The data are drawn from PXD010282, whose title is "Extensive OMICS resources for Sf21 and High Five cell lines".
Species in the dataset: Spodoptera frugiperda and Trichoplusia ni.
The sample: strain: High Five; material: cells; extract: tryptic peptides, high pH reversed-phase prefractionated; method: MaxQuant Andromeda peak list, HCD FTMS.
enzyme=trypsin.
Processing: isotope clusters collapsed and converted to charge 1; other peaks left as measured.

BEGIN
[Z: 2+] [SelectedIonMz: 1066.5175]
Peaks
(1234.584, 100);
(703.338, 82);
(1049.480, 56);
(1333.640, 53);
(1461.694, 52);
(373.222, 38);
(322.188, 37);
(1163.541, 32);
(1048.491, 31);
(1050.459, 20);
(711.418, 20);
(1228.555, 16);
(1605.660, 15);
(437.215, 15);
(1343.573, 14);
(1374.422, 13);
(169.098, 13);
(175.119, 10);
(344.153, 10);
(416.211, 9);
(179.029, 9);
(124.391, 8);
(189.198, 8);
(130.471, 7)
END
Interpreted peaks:
175.119,y1
703.338,y6
1163.541,y10
1234.584,y11
1333.640,y12
1461.694,y13
344.153,internal TGAN
Proposed peptide: DVTGANIQVASEMLPNSTER, probability 90%
PTMs: none | Chemical formula: C87H146N26O34S | Error: -0.5 ppm | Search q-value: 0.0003 | Observed mass: 2131.020 Da | Order not shown by the fragments: D1-I7, S11-L14, P15-E19